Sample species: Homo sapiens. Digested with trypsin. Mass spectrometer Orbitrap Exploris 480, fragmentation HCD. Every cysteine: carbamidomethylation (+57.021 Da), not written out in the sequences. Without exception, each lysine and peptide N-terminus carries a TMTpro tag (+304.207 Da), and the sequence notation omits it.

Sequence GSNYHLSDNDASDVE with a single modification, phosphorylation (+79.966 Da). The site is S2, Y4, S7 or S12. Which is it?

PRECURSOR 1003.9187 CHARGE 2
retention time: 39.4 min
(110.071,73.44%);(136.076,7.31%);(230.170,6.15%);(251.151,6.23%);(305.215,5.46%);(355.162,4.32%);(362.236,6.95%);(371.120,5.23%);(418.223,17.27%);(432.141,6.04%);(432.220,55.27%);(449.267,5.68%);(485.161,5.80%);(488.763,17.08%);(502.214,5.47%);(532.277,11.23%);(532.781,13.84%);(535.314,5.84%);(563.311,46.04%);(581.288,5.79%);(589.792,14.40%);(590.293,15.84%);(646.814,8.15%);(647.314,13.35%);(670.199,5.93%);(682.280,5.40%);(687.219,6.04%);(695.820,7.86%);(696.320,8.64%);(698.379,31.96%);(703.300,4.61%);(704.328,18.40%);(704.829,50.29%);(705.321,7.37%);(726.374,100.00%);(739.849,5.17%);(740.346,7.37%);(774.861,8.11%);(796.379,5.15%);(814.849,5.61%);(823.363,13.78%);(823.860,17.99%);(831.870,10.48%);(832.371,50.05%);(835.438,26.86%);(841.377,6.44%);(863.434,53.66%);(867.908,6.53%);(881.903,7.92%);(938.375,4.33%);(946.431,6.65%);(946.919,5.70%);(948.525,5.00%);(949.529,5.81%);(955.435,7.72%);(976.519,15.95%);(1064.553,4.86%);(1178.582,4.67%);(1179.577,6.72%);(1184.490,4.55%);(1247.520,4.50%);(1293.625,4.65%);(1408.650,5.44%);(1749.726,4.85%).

Ion evidence (b7++ at 532.277, b8++ at 589.792 and b10++ at 704.328) fits S12, not S7. Ion(s) b10++ at 704.328, b4 at 726.374 and b5 at 863.434: match for S12, no match for Y4. The ions b3 at 563.311, b4 at 726.374 and b5 at 863.434 fit S12 and not S2. Answer: S12 (GSNYHLSDNDAS[Phospho]DVE).

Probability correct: 99%
Peak annotations: b1 +G 362.24; b2 +S 449.27; b3 +N 563.31; b4 +Y 726.37; b5 +H 863.43; b6 +L 976.52; b7++ +S 532.28; b8 +D 1178.58; b8++ 589.79; b9++ +N 646.81; b10++ +D 704.33; b11++ +A 739.85; y5-H3PO4 502.21; b10-NH3++ 695.82; b13-H3PO4++ 831.87; a3 535.31; a4 698.38; a5 835.44; a6 948.53; HL internal 251.15; immonium H 110.07; immonium Y 136.08; whole tag 305.22; b7++ isotope 532.78; b8++ isotope 590.29; b10-NH3++ isotope 696.32; b11++ isotope 740.35; a6 isotope 949.53; b8 isotope 1179.58